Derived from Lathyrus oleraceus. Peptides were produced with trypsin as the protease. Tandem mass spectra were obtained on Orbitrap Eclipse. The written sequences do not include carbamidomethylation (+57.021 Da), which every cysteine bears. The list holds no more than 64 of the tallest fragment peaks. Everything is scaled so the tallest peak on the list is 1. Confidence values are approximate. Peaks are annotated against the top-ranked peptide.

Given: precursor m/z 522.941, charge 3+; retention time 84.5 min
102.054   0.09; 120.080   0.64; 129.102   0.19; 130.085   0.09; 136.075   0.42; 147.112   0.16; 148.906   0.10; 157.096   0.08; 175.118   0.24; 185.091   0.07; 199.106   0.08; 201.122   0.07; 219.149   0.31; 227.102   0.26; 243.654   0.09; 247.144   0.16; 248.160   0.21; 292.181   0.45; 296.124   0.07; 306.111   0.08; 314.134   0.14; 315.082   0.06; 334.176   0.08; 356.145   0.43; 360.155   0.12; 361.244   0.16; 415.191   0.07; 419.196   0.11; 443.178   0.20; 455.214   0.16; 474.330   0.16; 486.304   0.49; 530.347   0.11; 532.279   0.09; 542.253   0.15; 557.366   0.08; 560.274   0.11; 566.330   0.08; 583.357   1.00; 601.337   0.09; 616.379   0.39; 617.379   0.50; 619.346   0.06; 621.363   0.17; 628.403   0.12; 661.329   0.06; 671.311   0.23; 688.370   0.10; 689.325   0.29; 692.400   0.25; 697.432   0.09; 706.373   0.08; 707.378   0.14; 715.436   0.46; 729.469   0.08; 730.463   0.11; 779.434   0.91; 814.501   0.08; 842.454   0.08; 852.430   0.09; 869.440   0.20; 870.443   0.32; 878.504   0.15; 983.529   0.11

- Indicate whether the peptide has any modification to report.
  Yes, this peptide carries oxidation on M10.

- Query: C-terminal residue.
  Lysine, K.

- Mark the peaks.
  779.43 = y7; 120.08 = imm F; 715.44 = y7-CH4SO; 356.15 = int. PEE; 219.15 = a2; 692.40 = y6; 671.31 = b6-H2O; 248.16 = y2; 443.18 = int. SPEE; 129.10 = y1-H2O; 621.36 = y5; 455.21 = int. PEEV; 361.24 = y3; 247.14 = b2; 147.11 = y1; 474.33 = y4; 878.50 = y8; 314.13 = int. SPE; 628.40 = y6-CH4SO; 560.27 = b5; 419.20 = int. SAM(+15.99)I; 130.09 = y1-NH3; 532.28 = a5; 102.05 = imm E; 557.37 = y5-CH4SO; 334.18 = b3; 814.50 = y8-CH4SO; 306.11 = int. SAM(+15.99); 296.12 = int. SPE-H2O

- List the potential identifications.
  VFSPEEVSAM(+15.99)ILTK
Probability correct: 99%